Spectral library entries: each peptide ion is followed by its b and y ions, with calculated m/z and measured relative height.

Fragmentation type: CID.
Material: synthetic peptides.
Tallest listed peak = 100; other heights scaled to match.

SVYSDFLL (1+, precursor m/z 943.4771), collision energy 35
812.383;100 b7
699.298;44 b6
757.377;25 y6
552.230;7 b5
350.171;6 b3
594.313;5 y5

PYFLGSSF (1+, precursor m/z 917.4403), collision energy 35
408.192;100 b3
665.329;85 b6
657.324;77 y6
578.297;76 b5
521.276;73 b4
752.361;72 b7
510.256;56 y5
261.123;13 b2
820.388;8 y7
397.172;4 y4
340.150;3 y3

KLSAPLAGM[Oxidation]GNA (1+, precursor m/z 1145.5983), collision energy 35
746.350;100 y8
681.429;38 b7
1056.551;35 b11
817.387;21 y9
610.392;17 b6
885.486;17 b9
738.451;12 b8
1017.503;12 y11
904.419;11 y10
942.508;7 b10
536.213;6 y6
465.176;5 y5
497.308;2 b5
649.297;2 y7

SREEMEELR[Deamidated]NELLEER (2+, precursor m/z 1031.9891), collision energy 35
910.423;100 y14++
845.901;50 y13++
781.380;44 y12++
659.372;31 y5
651.338;23 y10++
304.162;20 y2
988.473;16 y15++
1404.606;16 b11
902.458;15 y7
1172.627;10 y9
1759.817;8 b14
546.288;7 y4
586.817;7 y9++
1888.859;6 b15
1517.690;5 b12
1690.795;5 y13
1004.435;4 b8
433.204;3 y3
702.807;3 b11++
1161.521;3 b9
1301.670;3 y10
633.266;2 b5
788.415;2 y6
891.351;2 b7
1275.563;2 b10
1630.774;2 b13
581.264;1 b9++
815.891;1 b13++
944.933;1 b15++
1430.712;1 y11
1561.753;1 y12

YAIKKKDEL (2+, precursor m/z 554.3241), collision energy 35
488.777;100 b8++
760.456;67 y6
437.274;60 y7++
632.361;52 y5
472.792;50 y8++
873.540;39 y7
847.504;32 b7
235.108;31 b2
504.266;30 y4
424.255;21 b7++
732.477;17 b6
380.732;13 y6++
604.382;10 b5
348.192;9 b3
476.287;9 b4
302.694;7 b5++
976.546;6 b8
366.742;5 b6++
261.145;4 y2
944.578;4 y8
376.171;3 y3